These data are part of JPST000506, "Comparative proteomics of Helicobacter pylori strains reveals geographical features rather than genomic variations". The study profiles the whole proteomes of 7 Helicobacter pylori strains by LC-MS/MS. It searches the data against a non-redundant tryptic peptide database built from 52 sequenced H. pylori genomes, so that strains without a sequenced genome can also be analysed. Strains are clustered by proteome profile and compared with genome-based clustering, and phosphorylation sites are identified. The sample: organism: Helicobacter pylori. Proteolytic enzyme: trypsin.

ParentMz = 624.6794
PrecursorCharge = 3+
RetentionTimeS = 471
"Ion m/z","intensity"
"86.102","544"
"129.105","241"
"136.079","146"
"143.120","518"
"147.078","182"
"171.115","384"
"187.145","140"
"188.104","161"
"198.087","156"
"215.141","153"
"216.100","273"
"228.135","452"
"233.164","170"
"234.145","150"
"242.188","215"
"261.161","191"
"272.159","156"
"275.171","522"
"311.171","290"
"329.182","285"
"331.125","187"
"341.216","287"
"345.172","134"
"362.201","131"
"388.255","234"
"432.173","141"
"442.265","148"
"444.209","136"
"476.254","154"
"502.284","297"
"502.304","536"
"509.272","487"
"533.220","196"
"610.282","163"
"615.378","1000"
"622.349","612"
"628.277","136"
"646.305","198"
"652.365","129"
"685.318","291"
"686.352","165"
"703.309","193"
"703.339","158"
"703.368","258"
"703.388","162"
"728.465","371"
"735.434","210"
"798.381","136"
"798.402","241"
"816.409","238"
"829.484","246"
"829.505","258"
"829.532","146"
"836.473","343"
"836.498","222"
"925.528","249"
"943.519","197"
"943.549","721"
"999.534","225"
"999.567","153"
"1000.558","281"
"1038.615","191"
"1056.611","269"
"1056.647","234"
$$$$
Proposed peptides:
- AVTTSDQILNTLLNLKQ | 99%
Chemical formula: C81H142N22O28; Monoisotopic mass: 1871.0364 Da; Mass error: -10.7 ppm; Share of listed intensity explained: 42%; Backbone bonds with an ion: 12 of 16; Protein: Flagellar hook protein FlgE (flgE, P50610); Protein positions: 702-718; Precursor neutral mass: 1871.016 Da; Residues whose order the peaks leave open: A1-V2, T4-Q7
Peak labels:
y1+	147.078
y2+	275.171
y3+	388.255
y4+	502.304
y5+	615.378
y6+	728.465
y7+	829.505
y8+	943.549
y9+	1056.647
b2+	171.115
b3+	272.159
b7+	703.339
b8+	816.409
y9-H2O+	1038.615
b7-H2O+	685.318
b8-H2O+	798.402
a2+	143.120
internal-SDQ	331.125
internal-ILN	341.216
internal-TSDQ	432.173
internal-ILNT	442.265
internal-SDQI	444.209
Probably mixed in: NTIFLNPAYTILFQSK, charge 3, m/z 624.00; its peaks: b2+ 216.100, y2+ 234.145, b3+ 329.182, y3+ 362.201, y4+ 509.272, y6+ 735.434